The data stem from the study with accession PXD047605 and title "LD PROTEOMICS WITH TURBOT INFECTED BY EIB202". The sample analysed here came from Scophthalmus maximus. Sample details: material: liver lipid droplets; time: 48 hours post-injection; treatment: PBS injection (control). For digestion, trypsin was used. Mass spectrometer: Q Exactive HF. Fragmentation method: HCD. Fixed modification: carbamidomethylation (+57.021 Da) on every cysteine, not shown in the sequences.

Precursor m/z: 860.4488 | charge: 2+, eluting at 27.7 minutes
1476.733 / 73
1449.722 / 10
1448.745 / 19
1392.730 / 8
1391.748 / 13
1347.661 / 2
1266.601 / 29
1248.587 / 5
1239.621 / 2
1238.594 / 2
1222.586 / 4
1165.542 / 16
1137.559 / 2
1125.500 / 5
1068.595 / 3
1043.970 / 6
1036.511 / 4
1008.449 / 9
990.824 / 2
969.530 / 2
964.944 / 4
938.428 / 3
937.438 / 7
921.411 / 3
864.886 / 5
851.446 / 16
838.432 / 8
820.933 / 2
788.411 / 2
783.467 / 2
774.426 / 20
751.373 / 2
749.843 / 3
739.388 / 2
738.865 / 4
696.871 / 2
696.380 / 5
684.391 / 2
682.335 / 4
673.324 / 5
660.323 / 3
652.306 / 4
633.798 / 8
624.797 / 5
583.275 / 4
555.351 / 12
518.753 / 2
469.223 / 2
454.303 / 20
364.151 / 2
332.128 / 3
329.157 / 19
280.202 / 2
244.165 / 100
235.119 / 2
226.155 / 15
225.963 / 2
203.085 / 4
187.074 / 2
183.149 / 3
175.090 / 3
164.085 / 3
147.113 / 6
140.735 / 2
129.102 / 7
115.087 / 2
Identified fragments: 129.102 = y1-18 | 147.113 = y1 | 226.155 = y2-18 | 244.165 = y2 | 329.157 = b3 | 454.303 = y4 | 469.223 = b9^2+ | 518.753 = b10^2+ | 555.351 = y5 | 583.275 = b11^2+ | 624.797 = b12-18^2+ | 633.798 = b12^2+ | 652.306 = b6 | 673.324 = b13-18^2+ | 682.335 = b13^2+ | 684.391 = y6 | 696.380 = y13^2+ | 738.865 = b14^2+ | 751.373 = b7 | 774.426 = y14^2+ | 783.467 = y7 | 851.446 = precursor-18^2+ | 937.438 = b9 | 969.530 = y9 | 1036.511 = b10 | 1068.595 = y10 | 1137.559 = a11 | 1165.542 = b11 | 1238.594 = a12 | 1248.587 = b12-18 | 1266.601 = b12 | 1391.748 = y13 | 1448.745 = a14 | 1476.733 = b14
Leading candidate: GDRPPEVGEVETPLPK
Estimated probability: 99%
Chemical formula: C75H122N20O26
Precursor mass error: -0.5 ppm
Matched intensity: 80%
Cleavages seen: 11 of 15
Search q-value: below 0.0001
Protein's organism: Scophthalmus maximus
Neutral mass: 1718.883 Da